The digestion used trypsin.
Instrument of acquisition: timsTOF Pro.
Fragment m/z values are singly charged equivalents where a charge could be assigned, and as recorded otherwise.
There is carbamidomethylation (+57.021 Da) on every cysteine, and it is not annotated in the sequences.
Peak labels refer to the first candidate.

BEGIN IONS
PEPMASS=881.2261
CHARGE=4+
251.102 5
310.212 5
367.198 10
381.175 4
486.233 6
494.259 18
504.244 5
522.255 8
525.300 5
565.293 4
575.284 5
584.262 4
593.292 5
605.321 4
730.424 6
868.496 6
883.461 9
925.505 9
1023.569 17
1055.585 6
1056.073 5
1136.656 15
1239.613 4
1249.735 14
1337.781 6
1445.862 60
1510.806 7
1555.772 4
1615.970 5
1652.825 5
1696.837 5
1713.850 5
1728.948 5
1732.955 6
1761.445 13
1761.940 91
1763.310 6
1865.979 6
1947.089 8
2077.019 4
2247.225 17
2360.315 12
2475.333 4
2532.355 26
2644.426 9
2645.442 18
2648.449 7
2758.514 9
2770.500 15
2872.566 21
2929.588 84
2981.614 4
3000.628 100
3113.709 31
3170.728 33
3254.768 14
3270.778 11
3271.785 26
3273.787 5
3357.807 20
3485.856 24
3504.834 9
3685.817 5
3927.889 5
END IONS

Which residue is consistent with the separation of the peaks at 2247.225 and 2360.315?
Observed difference: 113.090. Matching residue: leucine or isoleucine (L/I). Residue mass: 113.084.

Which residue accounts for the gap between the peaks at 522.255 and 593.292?
Gap: 71.037 | Match: alanine (A) | Residue mass: 71.037

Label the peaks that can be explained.
y3+ +YGK 367.198, y6+ +HIL 730.424, y9+ +VGH 1023.569, y10+ +I 1136.656, y11+ +L 1249.735, y13+ +PV 1445.862, y15+ +GI 1615.970, y18+ +TTE 1947.089, y19++ +Y 1055.585, y20+ +H 2247.225, y21+ +L 2360.315, y22+ +D 2475.333, y23+ +G 2532.355, y24+ +L 2645.442, y25+ +L 2758.514, y26+ +N 2872.566, y27+ +G 2929.588, y28+ +A 3000.628, y29+ +L 3113.709, y30+ +G 3170.728, y31+ +T 3271.785, b2+ +YS 251.102, b5+ +TGL 522.255, b6+ +A 593.292, b20+ 2077.019, y31-NH3+ 3254.768, b5-H2O+ 504.244, b6-H2O+ 575.284, a5+ 494.259, a6+ 565.293, parent++ 1761.445, int IPV 310.212

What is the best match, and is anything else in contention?
YSTGLAGNLLGDLHYTTEGIPVLIVGHHILYGK, probability 99%